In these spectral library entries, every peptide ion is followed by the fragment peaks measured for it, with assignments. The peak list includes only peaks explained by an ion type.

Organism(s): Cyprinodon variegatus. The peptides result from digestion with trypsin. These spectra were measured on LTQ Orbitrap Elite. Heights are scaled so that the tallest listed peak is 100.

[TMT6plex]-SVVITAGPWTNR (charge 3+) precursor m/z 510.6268
112.087[6%] (R-NH3 immonium)
159.092[8%] (W immonium)
175.119[88%] (y1)
230.170[65%] (cleaved tag)
272.134[6%] (y2-NH3)
317.202[21%] (b1)
388.276[17%] (a2)
390.210[12%] (y3)
398.261[5%] (b2-H2O)
416.271[71%] (b2)
487.344[17%] (a3)
515.339[100%] (b3)
576.288[35%] (y4)
628.422[25%] (b4)
673.342[33%] (y5)
711.460[17%] (b5-H2O)
730.364[28%] (y6)
801.401[12%] (y7)
902.446[9%] (y8)
Confidence: confident, 99%